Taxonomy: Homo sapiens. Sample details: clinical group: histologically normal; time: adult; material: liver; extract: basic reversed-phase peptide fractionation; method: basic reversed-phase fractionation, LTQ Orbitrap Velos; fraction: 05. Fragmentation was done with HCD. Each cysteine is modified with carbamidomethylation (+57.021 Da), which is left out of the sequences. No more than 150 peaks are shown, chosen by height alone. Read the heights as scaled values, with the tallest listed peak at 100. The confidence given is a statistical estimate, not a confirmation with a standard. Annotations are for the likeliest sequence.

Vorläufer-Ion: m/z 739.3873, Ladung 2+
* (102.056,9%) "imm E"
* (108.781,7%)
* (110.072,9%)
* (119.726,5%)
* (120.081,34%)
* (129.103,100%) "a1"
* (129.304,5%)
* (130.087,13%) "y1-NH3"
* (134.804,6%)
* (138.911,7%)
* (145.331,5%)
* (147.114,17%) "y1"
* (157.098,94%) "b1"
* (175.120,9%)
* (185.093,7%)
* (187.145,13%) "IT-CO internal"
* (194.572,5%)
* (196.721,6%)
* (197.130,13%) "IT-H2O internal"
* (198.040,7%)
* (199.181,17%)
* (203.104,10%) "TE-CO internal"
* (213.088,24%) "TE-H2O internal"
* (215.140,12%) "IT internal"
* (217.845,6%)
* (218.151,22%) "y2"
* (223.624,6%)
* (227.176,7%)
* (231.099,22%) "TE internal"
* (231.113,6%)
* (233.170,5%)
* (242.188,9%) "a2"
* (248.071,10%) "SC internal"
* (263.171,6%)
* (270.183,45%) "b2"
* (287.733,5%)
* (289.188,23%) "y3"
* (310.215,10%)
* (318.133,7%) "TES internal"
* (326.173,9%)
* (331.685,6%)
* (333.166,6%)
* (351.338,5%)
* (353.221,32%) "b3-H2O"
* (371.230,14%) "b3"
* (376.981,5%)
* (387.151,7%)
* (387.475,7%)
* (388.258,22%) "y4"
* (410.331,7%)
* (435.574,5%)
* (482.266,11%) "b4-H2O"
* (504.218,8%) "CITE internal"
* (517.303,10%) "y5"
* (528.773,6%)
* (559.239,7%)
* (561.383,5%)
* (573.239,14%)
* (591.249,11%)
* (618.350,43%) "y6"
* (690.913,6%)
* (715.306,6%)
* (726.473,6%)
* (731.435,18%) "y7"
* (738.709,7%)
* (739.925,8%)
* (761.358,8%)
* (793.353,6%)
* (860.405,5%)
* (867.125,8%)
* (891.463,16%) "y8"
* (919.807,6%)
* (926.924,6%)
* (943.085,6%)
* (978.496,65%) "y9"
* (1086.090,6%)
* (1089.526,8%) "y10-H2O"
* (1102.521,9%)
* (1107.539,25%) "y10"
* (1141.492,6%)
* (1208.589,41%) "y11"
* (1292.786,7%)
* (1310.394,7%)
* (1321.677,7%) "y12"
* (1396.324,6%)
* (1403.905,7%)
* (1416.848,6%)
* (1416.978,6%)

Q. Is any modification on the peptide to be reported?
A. Yes - carbamylation on the N-terminus.

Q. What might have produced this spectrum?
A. (+43.01)-LITESCITEVAAK (prob. 99%)